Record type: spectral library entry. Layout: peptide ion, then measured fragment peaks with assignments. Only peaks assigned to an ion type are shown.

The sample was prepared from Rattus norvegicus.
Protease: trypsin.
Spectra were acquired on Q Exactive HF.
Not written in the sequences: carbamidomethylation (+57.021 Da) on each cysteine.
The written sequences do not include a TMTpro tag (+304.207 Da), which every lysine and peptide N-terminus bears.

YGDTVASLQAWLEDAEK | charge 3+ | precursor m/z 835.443
1. (136.076 6%) immonium Y
2. (159.092 39%) immonium W
3. (173.128 6%) internal TV-CO
4. (200.103 5%) internal QA
5. (201.123 6%) internal TV
6. (242.150 9%) internal LQ
7. (258.124 8%) internal AW
8. (305.215 6%) cleaved tag
9. (329.182 5%) internal SLQ
10. (400.219 5%) internal ASLQ
11. (451.320 43%) y1
12. (468.278 5%) b1
13. (580.363 33%) y2
14. (640.327 16%) b3
15. (651.400 30%) y3
16. (723.364 15%) b4-H2O
17. (741.374 50%) b4
18. (766.427 36%) y4
19. (812.448 8%) a5
20. (822.432 24%) b5-H2O
21. (840.442 63%) b5
22. (877.459 12%) y5-H2O
23. (895.469 50%) y5
24. (911.479 70%) b6
25. (970.517 5%) a7
26. (980.500 100%) b7-H2O
27. (998.512 54%) b7
28. (1008.554 29%) y6
29. (1093.585 45%) b8-H2O
30. (1111.596 21%) b8
31. (1194.633 15%) y7
32. (1239.655 22%) b9
33. (1265.674 8%) y8
34. (1310.692 59%) b10
35. (1496.770 12%) b11
Confidence: 99%

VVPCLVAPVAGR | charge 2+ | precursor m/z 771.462
1. (175.119 10%) y1
2. (305.214 15%) cleaved tag
3. (371.175 5%) internal PCL
4. (376.288 18%) a1
5. (404.283 58%) b1
6. (470.243 6%) internal VPCL
7. (475.356 4%) a2
8. (482.272 6%) y5-NH3
9. (499.299 10%) y5
10. (503.351 41%) b2
11. (541.281 5%) internal PCLVA
12. (570.337 8%) y6
13. (669.406 5%) y7
14. (760.436 7%) b4
15. (972.587 4%) b6
16. (1022.547 5%) y10-NH3
17. (1039.572 100%) y10
18. (1043.625 7%) b7
19. (1138.647 39%) y11
Confidence: 99%

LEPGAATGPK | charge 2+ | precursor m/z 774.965
1. (305.214 9%) cleaved tag
2. (390.303 9%) a1
3. (418.298 26%) b1
4. (451.319 6%) y1
5. (519.346 7%) a2
6. (547.341 49%) b2
7. (548.373 19%) y2
8. (605.394 25%) y3
9. (701.415 5%) b4
10. (706.441 19%) y4
11. (772.452 11%) b5
12. (777.478 13%) y5
13. (843.492 10%) b6
14. (848.516 4%) y6
15. (905.537 5%) y7
16. (944.536 9%) b7
17. (984.579 4%) y8-H2O
18. (1002.589 53%) y8
19. (1113.622 6%) y9-H2O
20. (1131.632 8%) y9
21. (1548.922 100%) parent
Confidence: 99%